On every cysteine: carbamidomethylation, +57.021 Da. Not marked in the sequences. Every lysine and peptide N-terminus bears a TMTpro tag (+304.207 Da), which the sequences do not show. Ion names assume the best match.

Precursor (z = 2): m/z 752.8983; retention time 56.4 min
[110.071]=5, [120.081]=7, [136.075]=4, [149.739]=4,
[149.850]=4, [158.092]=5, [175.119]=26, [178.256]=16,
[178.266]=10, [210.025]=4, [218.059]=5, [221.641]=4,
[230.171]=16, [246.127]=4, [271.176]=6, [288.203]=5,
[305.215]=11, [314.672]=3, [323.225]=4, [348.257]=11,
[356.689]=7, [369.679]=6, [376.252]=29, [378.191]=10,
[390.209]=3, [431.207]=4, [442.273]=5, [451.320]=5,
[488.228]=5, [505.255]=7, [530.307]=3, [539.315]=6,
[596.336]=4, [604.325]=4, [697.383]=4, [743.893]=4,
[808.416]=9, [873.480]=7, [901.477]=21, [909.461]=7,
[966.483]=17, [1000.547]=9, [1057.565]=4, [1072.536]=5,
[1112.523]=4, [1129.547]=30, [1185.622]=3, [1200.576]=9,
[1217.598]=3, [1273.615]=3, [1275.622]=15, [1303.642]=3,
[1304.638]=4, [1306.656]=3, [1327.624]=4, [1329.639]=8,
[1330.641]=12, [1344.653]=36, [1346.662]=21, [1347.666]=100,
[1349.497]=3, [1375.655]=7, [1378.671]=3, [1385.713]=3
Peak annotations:
y1 175.119
y2 288.203
y4 505.255
y5 604.325
y7 808.416
y8 909.461
y9 966.483
y10 1129.547
b1 376.252
b2 539.315
b3 596.336
b4 697.383
b6 901.477
b7 1000.547
b8 1057.565
b9 1217.598
y1-NH3 158.092
y2-NH3 271.176
y3-NH3 431.207
y4-NH3 488.228
y10-NH3 1112.523
a1 348.257
a6 873.480
parent-H2O++ 743.893
Imm-F 120.081
Imm-Y 136.075
whole tag 305.215
Possible identities: {"AYGTGFVGCLR": 0.99}
Formula: C61[13C]7H106N16[15N]2O18S | Calculated mass: 1503.7829 Da | Share of listed intensity explained: 41% | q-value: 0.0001 | Source protein: Agrin (Agrn, A2ASQ1) | Order taken from the database: G5-F6

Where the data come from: The sample material stems from Mus musculus. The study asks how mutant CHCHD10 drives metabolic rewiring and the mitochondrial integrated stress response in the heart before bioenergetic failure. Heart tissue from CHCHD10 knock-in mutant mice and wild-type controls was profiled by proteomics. Protein digestion was performed with trypsin. Recorded with HCD fragmentation (instrument: Orbitrap Fusion Lumos).